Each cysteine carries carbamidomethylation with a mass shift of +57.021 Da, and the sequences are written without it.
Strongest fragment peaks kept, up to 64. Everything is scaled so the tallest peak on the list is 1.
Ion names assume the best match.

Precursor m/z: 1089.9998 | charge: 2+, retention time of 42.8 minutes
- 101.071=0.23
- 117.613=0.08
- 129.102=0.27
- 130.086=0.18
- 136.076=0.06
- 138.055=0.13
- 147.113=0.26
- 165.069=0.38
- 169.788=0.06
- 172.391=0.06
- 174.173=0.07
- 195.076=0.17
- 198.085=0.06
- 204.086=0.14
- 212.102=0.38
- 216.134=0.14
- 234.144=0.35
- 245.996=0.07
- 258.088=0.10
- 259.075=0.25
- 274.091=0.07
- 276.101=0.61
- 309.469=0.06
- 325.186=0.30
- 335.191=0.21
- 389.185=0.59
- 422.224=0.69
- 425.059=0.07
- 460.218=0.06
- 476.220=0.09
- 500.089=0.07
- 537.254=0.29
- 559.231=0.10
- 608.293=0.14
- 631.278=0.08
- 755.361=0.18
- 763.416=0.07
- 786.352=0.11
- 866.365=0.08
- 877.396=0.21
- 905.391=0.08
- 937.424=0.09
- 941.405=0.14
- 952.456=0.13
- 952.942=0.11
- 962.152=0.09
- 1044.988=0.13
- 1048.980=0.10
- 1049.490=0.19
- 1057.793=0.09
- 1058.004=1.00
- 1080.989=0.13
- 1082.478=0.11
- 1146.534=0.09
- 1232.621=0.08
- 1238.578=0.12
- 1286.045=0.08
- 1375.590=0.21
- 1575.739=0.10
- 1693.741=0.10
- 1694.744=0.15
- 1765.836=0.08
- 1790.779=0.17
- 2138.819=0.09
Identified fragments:
  101.071 imm. Q
  129.102 y1-H2O
  130.086 y1-NH3
  147.113 y1
  212.102 b2-CH4SO
  216.134 y2-H2O
  234.144 y2
  258.088 b2-H2O
  259.075 b2-NH3
  276.101 b2
  325.186 b3-CH4SO
  335.191 y3
  389.185 b3
  422.224 y4
  476.220 b4
  537.254 y5
  608.293 y6
  755.361 y7
  941.405 b8
  952.456 y17++
  1058.004 prec-CH4SO++
  1080.989 prec-H2O++
  1238.578 y11
  1375.590 y12
  1575.739 y14
Peptide call: M(+15.99)QLSQSLDNLQQFADSTSK, carrying a sodium ion in place of a proton (+21.982 Da) at an undetermined site [90%]

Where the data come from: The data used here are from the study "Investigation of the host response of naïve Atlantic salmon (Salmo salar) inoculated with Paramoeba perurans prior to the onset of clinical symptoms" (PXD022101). This sample is of Salmo salar origin. Conditions of this sample: material: blood serum. Proteolysis was carried out with trypsin. Recorded with HCD fragmentation (instrument: Q Exactive).